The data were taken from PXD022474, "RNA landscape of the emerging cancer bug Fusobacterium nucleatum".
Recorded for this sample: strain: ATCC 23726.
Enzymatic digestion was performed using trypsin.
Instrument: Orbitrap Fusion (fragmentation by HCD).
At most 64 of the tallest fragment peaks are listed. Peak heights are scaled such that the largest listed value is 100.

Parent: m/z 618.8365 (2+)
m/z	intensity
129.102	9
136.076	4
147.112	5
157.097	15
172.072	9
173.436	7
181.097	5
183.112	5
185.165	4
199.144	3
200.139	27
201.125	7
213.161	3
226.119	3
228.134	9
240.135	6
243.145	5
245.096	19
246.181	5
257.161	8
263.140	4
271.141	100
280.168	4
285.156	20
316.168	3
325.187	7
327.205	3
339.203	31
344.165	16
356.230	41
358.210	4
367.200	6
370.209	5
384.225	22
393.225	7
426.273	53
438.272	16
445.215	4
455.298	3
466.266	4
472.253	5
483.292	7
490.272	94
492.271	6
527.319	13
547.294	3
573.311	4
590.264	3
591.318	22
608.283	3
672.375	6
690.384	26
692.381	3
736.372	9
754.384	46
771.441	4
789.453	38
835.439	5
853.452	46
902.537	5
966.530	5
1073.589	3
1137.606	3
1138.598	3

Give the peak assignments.
147.112 -> y1; 246.181 -> y2; 490.272 -> y4; 591.318 -> y5; 754.384 -> y6; 853.452 -> y7; 966.530 -> y8; 1137.606 -> y10; 157.097 -> b2; 271.141 -> b3; 384.225 -> b4; 483.292 -> b5; 426.273 -> y4-CH4SO; 527.319 -> y5-CH4SO; 573.311 -> y5-H2O; 690.384 -> y6-CH4SO; 736.372 -> y6-H2O; 789.453 -> y7-CH4SO; 835.439 -> y7-H2O; 902.537 -> y8-CH4SO; 367.200 -> b4-NH3; 466.266 -> b5-NH3; 129.102 -> a2; 243.145 -> a3; 356.230 -> a4; 455.298 -> a5; 172.072 -> int(GN); 185.165 -> int(IV-CO); 200.139 -> int(NI-CO); 213.161 -> int(IV); 228.134 -> int(NI); 245.096 -> int(PM[Oxidation]); 263.140 -> int(VY); 285.156 -> int(GNI); 327.205 -> int(NIV); 344.165 -> int(PM[Oxidation]V); 445.215 -> int(TPM[Oxidation]V); 136.076 -> imm. Y

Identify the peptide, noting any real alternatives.
1. VGNIVYTPM[Oxidation]VK (high)

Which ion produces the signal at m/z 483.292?
The peak at m/z 483.292 is assigned to b5, which represents the first 5 residues (VGNIV), charge 1+.